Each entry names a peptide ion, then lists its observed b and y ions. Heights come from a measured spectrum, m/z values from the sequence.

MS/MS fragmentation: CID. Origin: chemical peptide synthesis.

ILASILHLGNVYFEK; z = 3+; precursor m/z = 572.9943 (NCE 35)
227.175; 73 [b2]
276.155; 1 [y2]
293.647; 1 [y4^2]
298.213; 8 [b3]
343.181; 1 [y5^2]
374.739; 1 [b7^2]
385.245; 3 [b4]
423.224; 3 [y3]
431.281; 2 [b8^2]
459.792; 2 [b9^2]
485.256; 3 [y8^2]
498.329; 7 [b5]
516.814; 2 [b10^2]
553.785; 7 [y9^2]
566.348; 1 [b11^2]
586.287; 8 [y4]
610.327; 38 [y10^2]
611.413; 5 [b6]
647.880; 1 [b12^2]
666.869; 13 [y11^2]
685.356; 2 [y5]
710.385; 41 [y12^2]
745.904; 999 [y13^2]
748.472; 6 [b7]
799.398; 4 [y6]
802.446; 121 [y14^2]
856.420; 10 [y7]
918.577; 1 [b9]
969.504; 6 [y8]
1032.620; 1 [b10]
1106.563; 2 [y9]
1131.688; 1 [b11]
1219.647; 1 [y10]
1294.752; 1 [b12]

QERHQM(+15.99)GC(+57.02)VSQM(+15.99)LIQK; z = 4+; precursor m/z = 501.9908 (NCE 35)
147.113; 62 [y1]
184.428; 1 [b4^3]
194.631; 2 [y3^2]
207.608; 5 [b3^2]
227.114; 33 [b5^3]
251.173; 13 [y4^2]
258.108; 122 [b2]
275.171; 147 [y2]
276.126; 22 [b6^3]
276.138; 22 [b4^2]
295.133; 2 [b7^3]
324.691; 105 [y5^2]
340.167; 12 [b5^2]
348.476; 35 [b8^3]
381.499; 60 [b9^3]
388.255; 430 [y3]
388.720; 430 [y6^2]
410.510; 949 [b10^3]
413.685; 18 [b6^2]
432.236; 107 [y7^2]
442.196; 14 [b7^2]
453.196; 93 [b11^3]
481.771; 323 [y8^2]
501.340; 2 [y4]
522.211; 297 [b8^2]
531.251; 38 [y13^3]
539.903; 374 [b13^3]
551.268; 16 [b4]
561.786; 2 [y9^2]
571.745; 999 [b9^2]
577.597; 647 [b14^3]
583.285; 34 [y14^3]
590.297; 16 [y10^2]
615.261; 369 [b10^2]
626.299; 7 [y15^3]
648.375; 526 [y5]
679.290; 380 [b11^2]
679.327; 380 [b5]
752.808; 312 [b12^2]
776.433; 346 [y6]
796.373; 1 [y13^2]
809.350; 362 [b13^2]
863.466; 51 [y7]
865.892; 64 [b14^2]
874.424; 7 [y14^2]
962.534; 1 [y8]

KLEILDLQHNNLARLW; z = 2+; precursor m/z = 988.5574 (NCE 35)
318.181; 8 [y2]
371.229; 38 [b3]
474.282; 89 [y3]
477.287; 4 [b8^2]
484.313; 61 [b4]
512.278; 13 [y8^2]
545.319; 120 [y4]
576.307; 5 [y9^2]
597.397; 79 [b5]
658.404; 79 [y5]
690.363; 22 [y11^2]
712.424; 289 [b6]
716.401; 22 [b12^2]
772.446; 130 [y6]
803.447; 56 [y13^2]
825.508; 116 [b7]
867.968; 30 [y14^2]
886.489; 999 [y7]
886.513; 999 [b15^2]
953.567; 205 [b8]

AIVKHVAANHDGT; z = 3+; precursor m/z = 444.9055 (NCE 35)
177.087; 12 [y2]
185.128; 136 [b2]
272.112; 1 [y5^2]
275.179; 34 [b5^2]
284.197; 16 [b3]
292.114; 2 [y3]
307.630; 6 [y6^2]
324.713; 111 [b6^2]
343.149; 15 [y7^2]
360.232; 118 [b7^2]
392.683; 109 [y8^2]
395.750; 30 [b8^2]
412.292; 22 [b4]
429.173; 42 [y4]
452.772; 13 [b9^2]
461.212; 59 [y9^2]
521.301; 189 [b10^2]
525.260; 112 [y10^2]
543.216; 44 [y5]
549.351; 128 [b5]
574.794; 999 [y11^2]
578.815; 165 [b11^2]
607.325; 108 [b12^2]
614.253; 254 [y6]
631.336; 34 [y12^2]
648.419; 31 [b6]
685.290; 219 [y7]
719.456; 4 [b7]
784.358; 20 [y8]
790.493; 2 [b8]
904.536; 10 [b9]
921.417; 27 [y9]

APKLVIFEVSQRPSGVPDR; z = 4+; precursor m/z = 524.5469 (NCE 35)
169.097; 4 [b2]
175.119; 14 [y1]
194.103; 25 [y3^2]
255.176; 7 [b5^2]
272.148; 14 [y5^2]
290.146; 5 [y2]
295.163; 2 [y8^3]
311.718; 52 [b6^2]
315.664; 2 [y6^2]
364.190; 20 [y7^2]
366.860; 56 [y10^3]
385.252; 158 [b7^2]
387.199; 124 [y3]
399.883; 314 [y11^3]
410.276; 11 [b4]
442.241; 163 [y8^2]
449.773; 325 [b8^2]
456.938; 53 [b12^3]
486.267; 131 [y4]
489.289; 13 [b13^3]
499.308; 674 [b9^2]
506.270; 503 [y9^2]
509.345; 120 [b5]
518.300; 35 [b14^3]
537.307; 15 [b15^3]
542.824; 153 [b10^2]
543.289; 153 [y5]
549.786; 885 [y10^2]
562.637; 7 [y15^3]
570.330; 35 [b16^3]
599.320; 999 [y11^2]
600.332; 170 [y16^3]
602.681; 17 [b17^3]
606.853; 57 [b11^2]
622.429; 295 [b6]
630.321; 8 [y6]
643.030; 33 [y17^3]
663.842; 553 [y12^2]
675.381; 22 [y18^3]
684.904; 14 [b12^2]
727.373; 27 [y7]
733.430; 7 [b13^2]
737.376; 222 [y13^2]
769.497; 78 [b7]
776.946; 4 [b14^2]
793.918; 4 [y14^2]
805.457; 67 [b15^2]
854.991; 34 [b16^2]
883.474; 3 [y8]
898.540; 148 [b8]
903.517; 2 [b17^2]
997.608; 12 [b9]
1098.565; 3 [y10]

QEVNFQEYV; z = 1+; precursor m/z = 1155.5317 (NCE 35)
357.177; 47 [b3]
410.192; 8 [y3]
471.220; 63 [b4]
538.251; 124 [y4]
618.288; 275 [b5]
685.319; 103 [y5]
746.347; 251 [b6]
799.362; 130 [y6]
875.389; 565 [b7]
898.430; 149 [y7]
1027.473; 5 [y8]
1038.453; 999 [b8]

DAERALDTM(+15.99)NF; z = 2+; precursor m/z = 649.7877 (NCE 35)
187.071; 5 [b2]
272.130; 3 [b5^2]
280.129; 184 [y2]
316.114; 16 [b3]
386.185; 2 [b7^2]
427.165; 266 [y3]
436.709; 3 [b8^2]
472.215; 223 [b4]
492.234; 15 [y8^2]
510.227; 125 [b9^2]
528.212; 544 [y4]
543.252; 271 [b5]
556.756; 88 [y9^2]
567.248; 474 [b10^2]
592.274; 22 [y10^2]
656.336; 999 [b6]
756.323; 120 [y6]
771.363; 849 [b7]
827.360; 140 [y7]
872.411; 382 [b8]
983.461; 64 [y8]
1019.446; 593 [b9]
1112.504; 17 [y9]
1133.489; 74 [b10]

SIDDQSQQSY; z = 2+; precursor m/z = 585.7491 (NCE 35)
182.081; 234 [y1]
201.123; 88 [b2]
269.113; 405 [y2]
316.150; 140 [b3]
397.172; 406 [y3]
431.177; 163 [b4]
525.230; 224 [y4]
559.236; 999 [b5]
612.262; 944 [y5]
646.268; 193 [b6]
740.321; 102 [y6]
774.326; 295 [b7]
855.348; 125 [y7]
902.385; 362 [b8]
970.375; 62 [y8]
989.417; 352 [b9]

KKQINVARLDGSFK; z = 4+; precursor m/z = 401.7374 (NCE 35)
129.090; 56 [b3^3]
129.102; 56 [b2^2]
147.113; 28 [y1]
166.785; 2 [b4^3]
191.110; 1 [y3^2]
193.132; 1 [b3^2]
204.799; 1 [b5^3]
237.822; 2 [b6^3]
249.674; 5 [b4^2]
257.197; 6 [b2]
261.501; 23 [b7^3]
274.820; 5 [y7^3]
277.134; 11 [y5^2]
294.181; 23 [y2]
298.500; 39 [y8^3]
306.695; 5 [b5^2]
313.535; 8 [b8^3]
331.522; 23 [y9^3]
333.676; 52 [y6^2]
351.229; 1 [b9^3]
356.229; 21 [b6^2]
369.537; 30 [y10^3]
381.213; 25 [y3]
389.572; 999 [b10^3]
407.231; 5 [y11^3]
411.727; 18 [y7^2]
437.589; 26 [b12^3]
438.235; 592 [y4]
447.246; 318 [y8^2]
449.917; 11 [y12^3]
486.612; 103 [b13^3]
492.616; 286 [y13^3]
496.780; 288 [y9^2]
498.340; 10 [b4]
526.340; 5 [b9^2]
553.801; 146 [y10^2]
583.854; 5 [b10^2]
610.343; 7 [y11^2]
612.365; 9 [b11^2]
612.383; 9 [b5]
655.881; 36 [b12^2]
666.346; 12 [y6]
674.373; 14 [y12^2]
729.415; 1 [b13^2]
782.488; 1 [b7]
893.484; 1 [y8]
1051.673; 1 [b9]
1106.595; 1 [y10]

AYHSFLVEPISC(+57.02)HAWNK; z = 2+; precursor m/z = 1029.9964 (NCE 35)
372.167; 94 [b3]
447.235; 60 [y3]
459.199; 83 [b4]
474.235; 34 [b8^2]
508.243; 73 [y8^2]
518.272; 81 [y4]
556.769; 73 [y9^2]
579.303; 37 [b10^2]
606.267; 151 [b5]
621.290; 88 [y10^2]
655.331; 99 [y5]
670.824; 64 [y11^2]
719.351; 376 [b6]
727.366; 131 [y12^2]
771.364; 197 [b13^2]
806.882; 118 [b14^2]
815.362; 93 [y6]
818.420; 553 [b7]
844.417; 154 [y14^2]
899.922; 186 [b15^2]
902.394; 316 [y7]
912.946; 184 [y15^2]
947.462; 715 [b8]
956.944; 494 [b16^2]
994.478; 323 [y16^2]
1015.478; 130 [y8]
1044.515; 19 [b9]
1112.531; 999 [y9]
1157.599; 207 [b10]
1241.573; 585 [y10]
1244.631; 43 [b11]
1340.642; 387 [y11]
1404.662; 74 [b12]
1453.726; 477 [y12]
1541.721; 96 [b13]
1600.794; 118 [y13]
1612.758; 70 [b14]
1687.826; 155 [y14]
1798.837; 48 [b15]
1824.885; 37 [y15]

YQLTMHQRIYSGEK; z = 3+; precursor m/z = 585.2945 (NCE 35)
276.155; 32 [y2]
292.129; 139 [b2]
292.140; 139 [y5^2]
333.177; 114 [y3]
405.213; 23 [b3]
420.209; 10 [y4]
426.732; 7 [y7^2]
490.762; 30 [y8^2]
506.261; 19 [b4]
529.764; 25 [b8^2]
559.291; 44 [y9^2]
624.811; 52 [y10^2]
637.301; 4 [b5]
675.335; 275 [y11^2]
696.356; 20 [y6]
731.877; 999 [y12^2]
739.864; 11 [b12^2]
774.360; 13 [b6]
795.906; 89 [y13^2]
804.385; 45 [b13^2]
852.457; 7 [y7]
902.419; 6 [b7]
980.516; 1 [y8]
1058.520; 2 [b8]
1334.667; 1 [b10]

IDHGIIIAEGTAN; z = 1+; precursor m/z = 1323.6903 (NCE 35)
366.177; 2 [b3]
423.199; 47 [b4]
491.210; 13 [y5]
536.283; 219 [b5]
562.247; 12 [y6]
649.367; 450 [b6]
675.331; 24 [y7]
762.451; 794 [b7]
788.415; 36 [y8]
833.488; 545 [b8]
901.499; 3 [y9]
958.520; 10 [y10]
962.531; 999 [b9]
1019.552; 335 [b10]
1095.579; 313 [y11]
1120.600; 501 [b11]
1191.637; 885 [b12]
1210.606; 19 [y12]